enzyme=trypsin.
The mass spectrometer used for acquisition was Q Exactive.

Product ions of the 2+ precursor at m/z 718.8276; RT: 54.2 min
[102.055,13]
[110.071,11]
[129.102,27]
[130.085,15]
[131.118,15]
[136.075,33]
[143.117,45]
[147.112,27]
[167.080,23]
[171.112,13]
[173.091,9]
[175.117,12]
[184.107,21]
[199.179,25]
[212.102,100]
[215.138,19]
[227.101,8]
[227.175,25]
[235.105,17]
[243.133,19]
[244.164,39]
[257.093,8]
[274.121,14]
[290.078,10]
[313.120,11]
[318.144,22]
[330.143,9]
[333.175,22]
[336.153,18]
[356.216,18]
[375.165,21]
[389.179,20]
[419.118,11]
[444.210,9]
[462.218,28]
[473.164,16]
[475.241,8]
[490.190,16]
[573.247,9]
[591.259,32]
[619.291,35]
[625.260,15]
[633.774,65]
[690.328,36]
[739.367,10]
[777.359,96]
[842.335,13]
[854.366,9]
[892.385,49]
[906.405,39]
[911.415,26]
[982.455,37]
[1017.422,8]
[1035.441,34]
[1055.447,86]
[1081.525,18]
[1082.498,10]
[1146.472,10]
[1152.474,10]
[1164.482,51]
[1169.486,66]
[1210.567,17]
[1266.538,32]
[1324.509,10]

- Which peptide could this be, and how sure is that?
  AVPNYDSVEEGEK
Estimated confidence: 99%

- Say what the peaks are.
  102.055: imm E; 129.102: y(1)-H2O; 130.085: y(1)-NH3; 136.075: imm Y; 143.117: a(2); 147.112: y(1); 171.112: b(2); 184.107: int(PN-CO); 212.102: int(PN); 333.175: y(3); 375.165: int(PNY); 389.179: y(7)^2+; 444.210: y(4)-H2O; 462.218: y(4); 490.190: int(PNYD); 573.247: y(5)-H2O; 591.259: y(5); 625.260: y(11)-NH3^2+; 633.774: y(11)^2+; 690.328: y(6); 777.359: y(7); 892.385: y(8); 1055.447: y(9); 1169.486: y(10); 1266.538: y(11)

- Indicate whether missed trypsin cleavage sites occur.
  No.

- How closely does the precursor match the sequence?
  Error -4.2 ppm vs. calculated m/z 718.8306.

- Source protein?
  Peroxisomal multifunctional enzyme type 2 (MEDL_66779, A0A8S3VDI8), residues 69 to 81; number of other genes with the same peptide: 1.